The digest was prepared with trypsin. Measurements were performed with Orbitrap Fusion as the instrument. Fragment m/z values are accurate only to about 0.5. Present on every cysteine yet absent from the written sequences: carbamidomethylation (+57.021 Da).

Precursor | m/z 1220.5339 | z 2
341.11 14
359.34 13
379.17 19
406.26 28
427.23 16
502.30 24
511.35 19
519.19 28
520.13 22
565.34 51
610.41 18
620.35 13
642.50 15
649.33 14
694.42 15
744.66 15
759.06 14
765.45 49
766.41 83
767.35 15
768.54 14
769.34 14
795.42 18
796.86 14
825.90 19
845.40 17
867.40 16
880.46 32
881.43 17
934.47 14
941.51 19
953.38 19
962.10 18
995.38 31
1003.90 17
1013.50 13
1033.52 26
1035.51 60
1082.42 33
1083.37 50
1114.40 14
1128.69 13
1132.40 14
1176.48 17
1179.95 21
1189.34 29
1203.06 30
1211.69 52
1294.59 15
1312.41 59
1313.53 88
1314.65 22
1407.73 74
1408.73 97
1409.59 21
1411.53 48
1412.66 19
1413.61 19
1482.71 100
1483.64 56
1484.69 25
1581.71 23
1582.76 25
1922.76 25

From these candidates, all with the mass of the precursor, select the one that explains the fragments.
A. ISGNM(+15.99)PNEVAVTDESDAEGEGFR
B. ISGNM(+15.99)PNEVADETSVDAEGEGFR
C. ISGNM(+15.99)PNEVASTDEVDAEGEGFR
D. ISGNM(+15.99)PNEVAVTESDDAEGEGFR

D: ISGNM(+15.99)PNEVAVTESDDAEGEGFR.

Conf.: 99%
Ion assignments: 379.17 y3 | 502.30 b5-NH3 | 519.19 b5 | 565.34 y5 | 694.42 y6 | 765.45 y7 | 880.46 y8 | 881.43 y8+i | 941.51 b9-NH3 | 995.38 y9 | 1082.42 y10 | 1128.69 b11 | 1294.59 y12-H2O | 1312.41 y12 | 1411.53 y13 | 1412.66 y13+i | 1482.71 y14 | 1483.64 y14+i | 1581.71 y15 | 1582.76 y15+i